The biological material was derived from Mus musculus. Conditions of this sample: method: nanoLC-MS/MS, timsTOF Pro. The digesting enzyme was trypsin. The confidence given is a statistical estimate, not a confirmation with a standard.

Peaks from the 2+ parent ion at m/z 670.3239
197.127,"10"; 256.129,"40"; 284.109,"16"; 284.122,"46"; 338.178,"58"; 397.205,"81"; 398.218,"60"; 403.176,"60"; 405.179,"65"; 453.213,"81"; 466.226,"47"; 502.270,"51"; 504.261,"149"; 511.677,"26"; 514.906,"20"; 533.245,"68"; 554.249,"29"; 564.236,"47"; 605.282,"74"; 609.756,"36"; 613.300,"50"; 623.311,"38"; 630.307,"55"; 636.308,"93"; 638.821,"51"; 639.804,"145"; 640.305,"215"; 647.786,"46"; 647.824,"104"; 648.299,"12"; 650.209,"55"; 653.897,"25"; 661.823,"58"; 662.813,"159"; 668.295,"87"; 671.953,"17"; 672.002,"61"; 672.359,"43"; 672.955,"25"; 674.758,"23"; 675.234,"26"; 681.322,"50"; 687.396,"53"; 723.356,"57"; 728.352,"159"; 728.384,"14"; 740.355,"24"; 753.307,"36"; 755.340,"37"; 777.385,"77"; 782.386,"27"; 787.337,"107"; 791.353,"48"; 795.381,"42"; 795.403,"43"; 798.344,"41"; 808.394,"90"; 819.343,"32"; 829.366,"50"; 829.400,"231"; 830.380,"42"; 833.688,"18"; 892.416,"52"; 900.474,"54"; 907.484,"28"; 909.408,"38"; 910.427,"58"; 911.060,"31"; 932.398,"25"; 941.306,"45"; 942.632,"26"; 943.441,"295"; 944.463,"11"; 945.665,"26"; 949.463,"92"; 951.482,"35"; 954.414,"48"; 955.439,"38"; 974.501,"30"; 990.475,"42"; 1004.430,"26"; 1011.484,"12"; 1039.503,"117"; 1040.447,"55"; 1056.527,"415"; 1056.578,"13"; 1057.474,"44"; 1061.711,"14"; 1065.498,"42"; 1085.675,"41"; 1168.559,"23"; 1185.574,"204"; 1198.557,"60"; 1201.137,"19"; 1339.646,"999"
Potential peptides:
* [Carbamidomethyl]-PEINTSHLDEK: 75%
* none of these: 25%
Neutral mass: 1338.633 Da
Explained peaks: y4 (504.261); y6 (728.352); y7 (829.400); y8 (943.441); y9 (1056.527); y10 (1185.574); b2 (284.122); b3 (397.205); b8 (949.463); y5-18 (623.311); y9-17 (1039.503); b6-18 (681.322); b8-18(2+) (466.226); a2 (256.129); parent (1339.646); internal-SHL (338.178)